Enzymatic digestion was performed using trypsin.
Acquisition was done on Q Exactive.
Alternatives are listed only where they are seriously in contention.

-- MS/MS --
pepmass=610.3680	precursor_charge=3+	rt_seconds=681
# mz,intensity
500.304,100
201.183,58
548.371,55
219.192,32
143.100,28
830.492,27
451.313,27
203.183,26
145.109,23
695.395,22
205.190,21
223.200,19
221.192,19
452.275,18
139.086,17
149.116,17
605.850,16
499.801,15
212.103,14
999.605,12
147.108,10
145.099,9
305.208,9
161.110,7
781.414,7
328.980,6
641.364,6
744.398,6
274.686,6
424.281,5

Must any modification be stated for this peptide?
Yep: an iTRAQ 8-plex tag on the N-terminus, an iTRAQ 8-plex tag on K2 and an iTRAQ 8-plex tag on K8.

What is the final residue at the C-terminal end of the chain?
That is lysine (K).

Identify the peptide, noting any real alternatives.
[iTRAQ8plex]-FK[iTRAQ8plex]DPNAPK[iTRAQ8plex] [0.90]

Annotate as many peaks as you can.
212.10 is internal PN, 274.69 is y2^2, 305.21 is tag ion, 424.28 is a1, 451.31 is y1, 452.28 is b1, 500.30 is b3^2, 548.37 is y2, 605.85 is b5^2, 641.36 is b6^2, 830.49 is y5, 999.61 is b3

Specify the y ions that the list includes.
y1, y2 and y5.

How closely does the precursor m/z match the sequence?
We calculate m/z 610.3731, so the error is -8.4 ppm.

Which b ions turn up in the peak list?
b1, b3, b5 and b6.

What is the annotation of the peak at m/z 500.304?
The signal at m/z 500.304 corresponds to b3^2, namely the first 3 residues (FKD), charge 2+.